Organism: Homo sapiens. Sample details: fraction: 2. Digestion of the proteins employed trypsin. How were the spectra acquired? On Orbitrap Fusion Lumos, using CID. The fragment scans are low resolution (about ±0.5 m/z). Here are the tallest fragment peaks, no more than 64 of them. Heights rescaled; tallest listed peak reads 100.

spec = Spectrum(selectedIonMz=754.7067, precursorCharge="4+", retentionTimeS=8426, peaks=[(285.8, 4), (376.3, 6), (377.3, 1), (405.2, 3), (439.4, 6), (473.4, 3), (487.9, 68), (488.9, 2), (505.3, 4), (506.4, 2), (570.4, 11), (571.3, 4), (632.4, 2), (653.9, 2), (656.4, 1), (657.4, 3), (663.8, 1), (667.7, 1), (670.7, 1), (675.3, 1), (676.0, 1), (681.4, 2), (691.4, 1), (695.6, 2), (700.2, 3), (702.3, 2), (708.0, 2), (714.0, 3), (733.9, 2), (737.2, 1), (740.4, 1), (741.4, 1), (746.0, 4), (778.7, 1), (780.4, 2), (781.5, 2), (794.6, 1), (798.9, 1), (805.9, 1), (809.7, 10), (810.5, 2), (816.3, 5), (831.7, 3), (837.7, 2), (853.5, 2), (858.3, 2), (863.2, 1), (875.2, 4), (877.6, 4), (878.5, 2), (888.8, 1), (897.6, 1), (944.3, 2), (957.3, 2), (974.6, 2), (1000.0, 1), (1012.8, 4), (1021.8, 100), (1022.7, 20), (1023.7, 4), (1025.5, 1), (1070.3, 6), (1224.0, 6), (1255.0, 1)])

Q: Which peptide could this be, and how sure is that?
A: [+229.1629]-IYRPLPPLPIIDPPTEPPPLPPK[+229.1629] [99%]

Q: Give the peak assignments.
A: 285.8: y3++, 376.3: y1, 377.3: y1 isotope, 439.4: y6++, 473.4: y2, 487.9: y7++, 570.4: y3, 571.3: y3 isotope, 700.2: y11++, 780.4: y5, 809.7: b12++, 877.6: y6, 878.5: y6 isotope, 1021.8: b16++, 1070.3: b17++, 1224.0: b20++

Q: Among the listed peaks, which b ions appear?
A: b12, b16, b17 and b20.

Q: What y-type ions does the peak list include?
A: y1, y2, y3, y5, y6, y7 and y11.

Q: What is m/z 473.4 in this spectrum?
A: The peak at m/z 473.4 is y2: the last 2 residues (PK), charge 1+.

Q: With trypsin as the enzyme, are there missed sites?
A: None were missed.